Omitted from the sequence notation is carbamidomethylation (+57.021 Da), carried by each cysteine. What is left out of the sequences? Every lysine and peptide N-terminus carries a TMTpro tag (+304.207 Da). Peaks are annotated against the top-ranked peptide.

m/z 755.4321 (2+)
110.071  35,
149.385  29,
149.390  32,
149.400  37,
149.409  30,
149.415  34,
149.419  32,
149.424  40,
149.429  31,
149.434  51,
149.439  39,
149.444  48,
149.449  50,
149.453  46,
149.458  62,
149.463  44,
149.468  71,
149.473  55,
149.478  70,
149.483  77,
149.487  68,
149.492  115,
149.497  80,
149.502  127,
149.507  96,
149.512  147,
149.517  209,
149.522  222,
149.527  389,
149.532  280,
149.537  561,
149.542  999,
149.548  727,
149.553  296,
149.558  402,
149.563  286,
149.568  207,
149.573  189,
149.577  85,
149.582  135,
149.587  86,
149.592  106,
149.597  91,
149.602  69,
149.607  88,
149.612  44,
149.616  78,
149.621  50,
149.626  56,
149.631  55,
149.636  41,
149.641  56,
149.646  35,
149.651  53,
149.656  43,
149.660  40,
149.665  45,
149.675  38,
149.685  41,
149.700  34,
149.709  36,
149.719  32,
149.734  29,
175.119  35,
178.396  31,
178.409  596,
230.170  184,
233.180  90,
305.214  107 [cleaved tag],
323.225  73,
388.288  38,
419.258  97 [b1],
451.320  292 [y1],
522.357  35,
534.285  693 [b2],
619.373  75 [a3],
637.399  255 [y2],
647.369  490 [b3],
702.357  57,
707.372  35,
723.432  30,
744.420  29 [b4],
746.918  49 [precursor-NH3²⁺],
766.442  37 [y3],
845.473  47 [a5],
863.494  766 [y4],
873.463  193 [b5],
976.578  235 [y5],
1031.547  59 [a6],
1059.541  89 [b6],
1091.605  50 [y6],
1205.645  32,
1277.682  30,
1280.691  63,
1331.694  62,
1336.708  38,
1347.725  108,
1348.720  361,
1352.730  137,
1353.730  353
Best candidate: NDLPEWK (almost certain, 98%)
PTMs: only the fixed ones
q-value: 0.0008
Peptide ends: one end was not made by the enzyme
Stretches of unproven order: none

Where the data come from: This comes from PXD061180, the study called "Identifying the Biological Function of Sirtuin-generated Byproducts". Organism(s): Homo sapiens. The peptides come from proteins digested with trypsin. Mass spectrometer: Orbitrap Fusion Lumos. Fragmentation method: HCD.